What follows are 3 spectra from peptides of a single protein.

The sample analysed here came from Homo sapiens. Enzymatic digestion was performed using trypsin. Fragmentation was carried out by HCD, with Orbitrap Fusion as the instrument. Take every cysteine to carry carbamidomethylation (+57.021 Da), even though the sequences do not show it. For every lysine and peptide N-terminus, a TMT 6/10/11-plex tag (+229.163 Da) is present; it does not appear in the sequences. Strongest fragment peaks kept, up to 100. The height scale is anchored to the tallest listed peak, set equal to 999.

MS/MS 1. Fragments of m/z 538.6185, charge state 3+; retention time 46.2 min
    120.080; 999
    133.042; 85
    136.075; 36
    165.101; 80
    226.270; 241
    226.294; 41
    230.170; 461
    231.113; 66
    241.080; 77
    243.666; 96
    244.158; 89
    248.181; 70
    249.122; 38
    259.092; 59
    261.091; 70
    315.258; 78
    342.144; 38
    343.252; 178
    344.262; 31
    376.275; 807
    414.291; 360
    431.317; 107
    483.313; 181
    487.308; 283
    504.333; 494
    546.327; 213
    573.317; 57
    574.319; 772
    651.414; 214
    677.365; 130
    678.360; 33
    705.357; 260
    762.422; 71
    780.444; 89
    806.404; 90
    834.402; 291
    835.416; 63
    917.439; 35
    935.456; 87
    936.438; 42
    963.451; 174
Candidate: LACMEEFQK, 0.99
Fragment ions: 120.080 = immonium F | 133.042 = immonium C(cam) | 230.170 = whole tag | 241.080 = int(EE-H2O) | 244.158 = y2-NH3 2+ | 259.092 = int(EE) | 261.091 = int(ME) | 315.258 = a1 | 343.252 = b1 | 376.275 = y1 | 414.291 = b2 | 487.308 = y2-NH3 | 504.333 = y2 | 546.327 = a3 | 574.319 = b3 | 677.365 = a4 | 705.357 = b4 | 780.444 = y4 | 806.404 = a5 | 834.402 = b5 | 935.456 = a6 | 963.451 = b6

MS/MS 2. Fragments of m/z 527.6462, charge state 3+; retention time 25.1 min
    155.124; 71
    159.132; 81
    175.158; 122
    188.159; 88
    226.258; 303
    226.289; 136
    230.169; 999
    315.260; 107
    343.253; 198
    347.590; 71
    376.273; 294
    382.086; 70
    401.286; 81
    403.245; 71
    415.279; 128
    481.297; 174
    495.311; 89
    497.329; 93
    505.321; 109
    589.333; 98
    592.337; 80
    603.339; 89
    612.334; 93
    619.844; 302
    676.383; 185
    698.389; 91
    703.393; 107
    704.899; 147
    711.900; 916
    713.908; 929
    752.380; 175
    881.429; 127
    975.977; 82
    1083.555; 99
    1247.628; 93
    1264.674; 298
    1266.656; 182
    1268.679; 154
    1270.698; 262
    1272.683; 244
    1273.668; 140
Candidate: IKECSEK, 0.98
Fragment ions: 230.169 = whole tag | 315.260 = a1 | 343.253 = b1 | 376.273 = y1 | 415.279 = b3 2+ | 505.321 = y2 | 603.339 = b6 2+ | 619.844 = y6 2+ | 752.380 = y4 | 881.429 = y5

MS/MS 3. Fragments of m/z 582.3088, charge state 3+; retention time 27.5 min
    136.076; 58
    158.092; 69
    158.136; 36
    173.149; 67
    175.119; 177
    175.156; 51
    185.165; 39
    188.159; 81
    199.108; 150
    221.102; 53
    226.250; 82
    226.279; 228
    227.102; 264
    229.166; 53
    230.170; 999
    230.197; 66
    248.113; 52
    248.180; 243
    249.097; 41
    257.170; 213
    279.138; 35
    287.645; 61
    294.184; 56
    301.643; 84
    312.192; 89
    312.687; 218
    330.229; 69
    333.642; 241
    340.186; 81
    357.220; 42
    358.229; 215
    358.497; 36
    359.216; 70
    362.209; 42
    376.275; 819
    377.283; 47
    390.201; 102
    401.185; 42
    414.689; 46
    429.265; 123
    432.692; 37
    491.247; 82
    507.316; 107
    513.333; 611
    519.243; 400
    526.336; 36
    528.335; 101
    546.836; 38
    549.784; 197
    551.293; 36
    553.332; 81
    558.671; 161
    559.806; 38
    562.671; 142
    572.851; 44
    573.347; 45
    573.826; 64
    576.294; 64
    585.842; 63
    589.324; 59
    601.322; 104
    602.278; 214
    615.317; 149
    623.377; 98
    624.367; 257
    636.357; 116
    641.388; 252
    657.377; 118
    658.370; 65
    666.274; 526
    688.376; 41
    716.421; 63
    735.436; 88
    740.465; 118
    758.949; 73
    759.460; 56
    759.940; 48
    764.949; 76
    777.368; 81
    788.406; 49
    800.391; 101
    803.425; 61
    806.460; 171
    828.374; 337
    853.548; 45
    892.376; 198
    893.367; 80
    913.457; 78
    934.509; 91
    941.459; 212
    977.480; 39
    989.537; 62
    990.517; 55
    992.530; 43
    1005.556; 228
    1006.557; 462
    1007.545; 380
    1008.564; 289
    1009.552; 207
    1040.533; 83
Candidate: CEM(+15.99)PELVQHK, 0.99
Fragment ions: 230.170 = whole tag | 257.170 = y2 2+ | 312.687 = y3-NH3 2+ | 340.186 = int(PEL) | 362.209 = a1 | 376.275 = y1 | 390.201 = b1 | 491.247 = a2 | 513.333 = y2 | 519.243 = b2 | 602.278 = b3-CH4SO | 624.367 = y3-NH3 | 641.388 = y3 | 666.274 = b3 | 740.465 = y4 | 828.374 = b5-CH4SO | 853.548 = y5 | 892.376 = b5 | 941.459 = b6-CH4SO | 1040.533 = b7-CH4SO

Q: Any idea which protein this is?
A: Cytoskeleton-associated protein 5 (CKAP5, Q14008).